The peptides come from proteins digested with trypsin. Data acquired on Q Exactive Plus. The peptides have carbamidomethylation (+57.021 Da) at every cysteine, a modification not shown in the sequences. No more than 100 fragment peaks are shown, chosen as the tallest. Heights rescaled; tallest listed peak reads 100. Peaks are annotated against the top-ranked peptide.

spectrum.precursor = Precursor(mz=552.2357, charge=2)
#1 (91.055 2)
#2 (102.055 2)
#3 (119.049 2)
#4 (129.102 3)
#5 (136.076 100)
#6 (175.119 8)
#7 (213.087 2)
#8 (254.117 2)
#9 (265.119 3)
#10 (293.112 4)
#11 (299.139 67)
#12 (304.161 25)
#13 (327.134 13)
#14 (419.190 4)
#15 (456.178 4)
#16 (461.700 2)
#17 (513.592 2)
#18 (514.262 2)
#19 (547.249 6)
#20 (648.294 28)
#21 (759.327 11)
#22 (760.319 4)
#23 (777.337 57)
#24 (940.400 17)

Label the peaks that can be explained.
- y1, 175.119
- y2, 304.161
- y3, 419.190
- y4, 547.249
- y5, 648.294
- y6, 777.337
- y7, 940.400
- b2, 327.134
- b3, 456.178
- y4-H2O^2+, 265.119
- y6-H2O, 759.327
- y7-H2O^2+, 461.700
- a2, 299.139
- int YE, 293.112
- imm. E, 102.055
- imm. Y, 136.076

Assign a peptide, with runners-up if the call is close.
  YYETQDER: very high